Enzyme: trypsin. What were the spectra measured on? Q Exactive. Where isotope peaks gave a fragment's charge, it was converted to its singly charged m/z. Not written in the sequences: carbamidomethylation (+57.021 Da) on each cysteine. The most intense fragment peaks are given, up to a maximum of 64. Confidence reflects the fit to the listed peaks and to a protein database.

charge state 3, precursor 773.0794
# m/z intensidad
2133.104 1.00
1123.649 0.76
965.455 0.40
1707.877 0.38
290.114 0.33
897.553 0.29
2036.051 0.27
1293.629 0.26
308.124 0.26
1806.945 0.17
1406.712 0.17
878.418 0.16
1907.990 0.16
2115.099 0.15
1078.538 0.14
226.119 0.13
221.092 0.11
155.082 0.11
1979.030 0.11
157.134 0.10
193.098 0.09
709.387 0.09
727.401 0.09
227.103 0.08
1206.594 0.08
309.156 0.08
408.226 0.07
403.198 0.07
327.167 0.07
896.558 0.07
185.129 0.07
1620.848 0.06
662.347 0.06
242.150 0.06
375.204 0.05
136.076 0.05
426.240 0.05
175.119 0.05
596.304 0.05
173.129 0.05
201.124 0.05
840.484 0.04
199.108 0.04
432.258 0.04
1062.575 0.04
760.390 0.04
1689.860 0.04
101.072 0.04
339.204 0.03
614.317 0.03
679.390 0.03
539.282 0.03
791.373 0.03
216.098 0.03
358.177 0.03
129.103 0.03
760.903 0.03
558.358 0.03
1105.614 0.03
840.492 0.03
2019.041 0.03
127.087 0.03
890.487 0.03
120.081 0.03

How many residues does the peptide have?
22 residues long.

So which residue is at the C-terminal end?
Arginine, i.e. R.

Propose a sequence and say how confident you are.
IAPGATVSTILSQLSSETEKER (0.99)

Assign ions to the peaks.
101.072: immonium Q, 127.087: int. PG-CO, 155.082: int. PG, 157.134: a2+, 173.129: int. TV-CO, 175.119: y1+, 185.129: b2+, 201.124: int. TV, 216.098: int. SQ, 226.119: int. APG, 242.150: int. QL, 327.167: int. PGAT, 339.204: b4+, 432.258: y3+, 662.347: y5+, 878.418: y7+, 965.455: y8+, 1078.538: y9+, 1206.594: y10+, 1293.629: y11+, 1406.712: y12+, 1620.848: y14+, 1689.860: y15-H2O+, 1707.877: y15+, 1806.945: y16+, 1907.990: y17+, 1979.030: y18+, 2019.041: y19-NH3+, 2036.051: y19+, 2115.099: y20-H2O+, 2133.104: y20+

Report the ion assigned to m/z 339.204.
The ion b4+ accounts for m/z 339.204: the first 4 residues (IAPG), charge 1+.

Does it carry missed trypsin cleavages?
1 left uncut: after K20.

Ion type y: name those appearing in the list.
y1, y3, y5, y7, y8, y9, y10, y11, y12, y14, y15, y16, y17, y18, y19 and y20.

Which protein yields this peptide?
NAD-dependent epimerase/dehydratase domain-containing protein (Tb04.2L9.850, Q581S7), residues 101 to 122.